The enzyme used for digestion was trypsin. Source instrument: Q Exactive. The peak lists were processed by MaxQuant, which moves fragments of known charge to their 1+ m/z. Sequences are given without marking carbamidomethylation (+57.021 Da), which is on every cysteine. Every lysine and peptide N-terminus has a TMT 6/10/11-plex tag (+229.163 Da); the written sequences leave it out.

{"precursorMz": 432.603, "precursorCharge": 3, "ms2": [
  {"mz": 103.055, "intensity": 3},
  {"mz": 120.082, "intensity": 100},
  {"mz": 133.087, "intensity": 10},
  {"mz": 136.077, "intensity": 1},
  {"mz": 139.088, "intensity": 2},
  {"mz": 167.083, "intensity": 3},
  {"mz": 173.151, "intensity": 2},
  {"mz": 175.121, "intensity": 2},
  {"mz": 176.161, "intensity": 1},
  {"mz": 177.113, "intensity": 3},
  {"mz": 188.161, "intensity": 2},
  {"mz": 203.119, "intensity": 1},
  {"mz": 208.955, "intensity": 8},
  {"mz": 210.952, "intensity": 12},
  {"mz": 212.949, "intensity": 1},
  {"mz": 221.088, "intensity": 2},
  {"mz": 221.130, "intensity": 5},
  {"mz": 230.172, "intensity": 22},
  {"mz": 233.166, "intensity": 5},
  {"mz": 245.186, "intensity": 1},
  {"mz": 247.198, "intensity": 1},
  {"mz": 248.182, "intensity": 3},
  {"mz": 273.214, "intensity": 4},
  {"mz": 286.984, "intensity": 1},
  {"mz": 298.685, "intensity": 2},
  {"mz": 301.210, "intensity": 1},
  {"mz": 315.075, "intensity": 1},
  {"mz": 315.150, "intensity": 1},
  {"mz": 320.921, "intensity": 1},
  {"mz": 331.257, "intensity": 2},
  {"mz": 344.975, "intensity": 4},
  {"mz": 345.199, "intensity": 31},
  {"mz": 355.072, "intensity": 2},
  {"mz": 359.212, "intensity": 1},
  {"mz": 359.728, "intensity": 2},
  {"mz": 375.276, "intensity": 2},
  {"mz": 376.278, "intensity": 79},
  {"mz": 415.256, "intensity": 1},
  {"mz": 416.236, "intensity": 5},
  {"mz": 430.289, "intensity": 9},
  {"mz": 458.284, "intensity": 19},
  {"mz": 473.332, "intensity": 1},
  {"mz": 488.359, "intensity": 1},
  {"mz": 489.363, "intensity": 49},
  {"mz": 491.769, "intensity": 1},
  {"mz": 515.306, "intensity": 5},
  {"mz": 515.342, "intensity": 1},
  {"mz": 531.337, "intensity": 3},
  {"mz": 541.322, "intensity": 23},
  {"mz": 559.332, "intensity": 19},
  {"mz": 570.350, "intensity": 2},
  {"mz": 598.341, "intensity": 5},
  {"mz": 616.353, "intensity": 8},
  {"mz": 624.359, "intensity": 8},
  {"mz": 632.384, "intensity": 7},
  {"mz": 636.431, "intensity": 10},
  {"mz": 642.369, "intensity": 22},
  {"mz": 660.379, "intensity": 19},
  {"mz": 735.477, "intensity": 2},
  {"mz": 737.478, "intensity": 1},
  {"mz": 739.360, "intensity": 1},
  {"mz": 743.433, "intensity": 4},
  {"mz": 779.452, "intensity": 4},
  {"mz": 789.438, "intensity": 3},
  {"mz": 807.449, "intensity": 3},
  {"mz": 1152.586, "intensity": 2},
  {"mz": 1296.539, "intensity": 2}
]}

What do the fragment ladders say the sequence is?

The precursor at m/z 432.603 with charge 3+ has a neutral mass of 1294.787 Da.

The y ions, taken from the C-terminus, build up from water plus a proton (19.018):
y1 376.278: +357.260 = K(+229.16)
y2 489.363: +113.085 = L/I
y3 636.431: +147.068 = F
y4 737.478: +101.047 = T
Last y ion to MH+: 558.32 = a stretch of undetermined residues

Stepping through the b ions from the N-terminus, beginning from a proton (1.007):
b1 345.199: +344.192 = D with the terminal +229.16
b2 458.284: +113.085 = L/I
b3 559.332: +101.048 = T
b4 660.379: +101.047 = T
b5 807.449: +147.070 = F
Gap between the last b ion and the whole peptide (MH+, less water): 470.33 = a gap, perhaps K(+229.16) + L/I

The peptide that matches is DLTTFLK, with a calculated mass of 1294.790 Da. The mass differences alone cannot distinguish L from I.

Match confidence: firm
Fragment annotation: immonium F = 120.082; tag ion = 230.172; y2++ = 245.186; b1 = 345.199; y1 = 376.278; a2 = 430.289; b2 = 458.284; y2 = 489.363; a3 = 531.337; b3-H2O = 541.322; b3 = 559.332; a4 = 632.384; y3 = 636.431; b4-H2O = 642.369; b4 = 660.379; y4 = 737.478; a5 = 779.452; b5-H2O = 789.438; b5 = 807.449